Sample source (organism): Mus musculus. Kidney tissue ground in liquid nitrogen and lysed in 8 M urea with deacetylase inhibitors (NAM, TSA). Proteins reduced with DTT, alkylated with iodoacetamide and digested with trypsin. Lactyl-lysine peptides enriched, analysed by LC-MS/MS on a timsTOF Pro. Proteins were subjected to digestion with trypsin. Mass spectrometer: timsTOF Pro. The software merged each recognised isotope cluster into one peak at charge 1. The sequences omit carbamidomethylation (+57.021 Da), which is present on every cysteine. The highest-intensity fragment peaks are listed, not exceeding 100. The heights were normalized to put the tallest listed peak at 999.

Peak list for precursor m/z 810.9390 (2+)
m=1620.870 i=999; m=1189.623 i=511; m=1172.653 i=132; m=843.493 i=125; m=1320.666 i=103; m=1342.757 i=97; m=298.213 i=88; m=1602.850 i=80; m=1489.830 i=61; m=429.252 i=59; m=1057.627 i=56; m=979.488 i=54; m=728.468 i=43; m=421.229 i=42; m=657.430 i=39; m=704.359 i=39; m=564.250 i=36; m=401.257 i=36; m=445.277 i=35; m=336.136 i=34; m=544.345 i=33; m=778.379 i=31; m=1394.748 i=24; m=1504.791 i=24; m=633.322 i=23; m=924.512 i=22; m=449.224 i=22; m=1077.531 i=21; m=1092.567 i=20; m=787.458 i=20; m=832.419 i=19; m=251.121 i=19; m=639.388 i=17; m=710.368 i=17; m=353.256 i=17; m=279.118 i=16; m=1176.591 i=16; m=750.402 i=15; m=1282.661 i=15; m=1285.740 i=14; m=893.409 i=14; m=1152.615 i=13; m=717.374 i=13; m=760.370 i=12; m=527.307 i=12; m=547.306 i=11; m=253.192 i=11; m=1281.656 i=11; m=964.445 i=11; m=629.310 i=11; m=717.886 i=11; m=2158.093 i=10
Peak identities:
- 445.277: y(4)
- 544.345: y(5)
- 657.430: y(6)
- 728.468: y(7)
- 843.493: y(8)
- 1057.627: y(9)
- 1172.653: y(10)
- 1285.740: y(11)
- 1342.757: y(12)
- 1489.830: y(13)
- 279.118: b(2)
- 336.136: b(3)
- 449.224: b(4)
- 564.250: b(5)
- 778.379: b(6)
- 893.409: b(7)
- 964.445: b(8)
- 1077.531: b(9)
- 1176.591: b(10)
- 760.370: b(6)-H2O
- 251.121: a(2)
- 421.229: a(4)
- 1620.870: precursor
Peptide call: MFGIDK[hydroxyisobutyryl]DAIVQAVK (strong, 90%)
Modified residues: hydroxyisobutyrylation on K6
Formula: C73H121N17O22S
Explained intensity: 59%
Source protein: Transketolase (Tkt, P40142)
Precursor neutral mass: 1619.863 Da